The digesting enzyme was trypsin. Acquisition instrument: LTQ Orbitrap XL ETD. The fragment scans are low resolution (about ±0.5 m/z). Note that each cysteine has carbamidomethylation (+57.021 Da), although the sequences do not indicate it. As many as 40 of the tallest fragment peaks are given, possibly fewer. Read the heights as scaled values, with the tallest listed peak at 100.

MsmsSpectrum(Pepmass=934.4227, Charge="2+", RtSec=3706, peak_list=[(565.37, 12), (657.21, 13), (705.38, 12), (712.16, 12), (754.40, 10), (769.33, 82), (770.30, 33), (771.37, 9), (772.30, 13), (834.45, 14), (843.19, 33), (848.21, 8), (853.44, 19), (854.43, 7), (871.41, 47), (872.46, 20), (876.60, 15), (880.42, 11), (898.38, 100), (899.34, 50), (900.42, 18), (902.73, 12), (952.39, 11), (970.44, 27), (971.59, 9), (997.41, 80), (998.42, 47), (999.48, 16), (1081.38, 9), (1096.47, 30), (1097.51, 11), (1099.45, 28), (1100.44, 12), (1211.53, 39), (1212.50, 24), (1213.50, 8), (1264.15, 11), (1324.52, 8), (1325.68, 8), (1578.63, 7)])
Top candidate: GLEDELDVVEGM[Oxidation]QFDR
Match confidence: very strong, 99%
Mods: oxidation on M12 | Intensity explained: 83% | Bonds covered: 9 of 15 | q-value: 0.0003 | Neutral mass: 1866.831 Da | Residues whose order the peaks leave open: G1-E5, Q13-F14, D15-R16
Assignments: 565.37 [y4], 657.21 [b6], 712.16 [y5], 754.40 [b7-H2O], 769.33 [y6], 770.30 [y6 iso1], 772.30 [b7], 853.44 [b8-H2O], 854.43 [b8-H2O iso1], 871.41 [b8], 872.46 [b8 iso1], 880.42 [y7-H2O], 898.38 [y7], 899.34 [y7 iso1], 952.39 [b9-H2O], 970.44 [b9], 971.59 [b9 iso1], 997.41 [y8], 998.42 [y8 iso1], 1081.38 [b10-H2O], 1096.47 [y9], 1097.51 [y9 iso1], 1099.45 [b10], 1100.44 [b10 iso1], 1211.53 [y10], 1212.50 [y10 iso1], 1324.52 [y11], 1325.68 [y11 iso1], 1578.63 [b14]